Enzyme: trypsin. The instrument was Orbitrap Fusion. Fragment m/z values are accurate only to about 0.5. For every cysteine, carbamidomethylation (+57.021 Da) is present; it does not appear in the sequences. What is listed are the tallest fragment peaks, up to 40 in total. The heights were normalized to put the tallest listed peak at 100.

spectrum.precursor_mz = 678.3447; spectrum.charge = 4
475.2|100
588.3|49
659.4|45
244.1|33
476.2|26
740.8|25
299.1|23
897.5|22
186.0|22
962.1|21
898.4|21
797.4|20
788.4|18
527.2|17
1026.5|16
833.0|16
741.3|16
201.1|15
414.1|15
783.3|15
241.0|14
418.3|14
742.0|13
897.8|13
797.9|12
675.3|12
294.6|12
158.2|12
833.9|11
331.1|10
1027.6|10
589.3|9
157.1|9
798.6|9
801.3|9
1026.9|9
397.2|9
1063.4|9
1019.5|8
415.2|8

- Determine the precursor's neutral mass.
  The m/z less the proton mass (1.00728), all multiplied by 4, is 2709.350 Da.

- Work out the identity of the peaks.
  y2 +PK: 244.1
y3 +S: 331.1
y4 +S: 418.3
y5 +G: 475.2
y6 +I: 588.3
y7 +A: 659.4
y8 +E: 788.4
b2 +NA: 186.0
b3 +L: 299.1
b4 +D: 414.1
b5 +I: 527.2
b12(2+): 675.3
b13(2+) +M: 740.8
b14(2+) +I: 797.4
b15(2+) +A: 833.0
b16(2+) +E: 897.5
b17(2+) +E: 962.1
b18(2+) +E: 1026.5
b4-17: 397.2
a2: 158.2
y5+i: 476.2
y6+i: 589.3

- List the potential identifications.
  NALDILDKLHSEMIAEEEAIGSSPK (99%)

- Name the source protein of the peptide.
  SH3 domain-containing protein 1 (SH3P1, Q9C865), residues 242 to 266.

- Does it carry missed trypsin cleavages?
  The missed-cleavage count is 1, with no cut after K8.

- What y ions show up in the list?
  y2, y3, y4, y5, y6, y7 and y8.

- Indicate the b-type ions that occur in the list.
  b2, b3, b4, b5, b12, b13, b14, b15, b16, b17 and b18.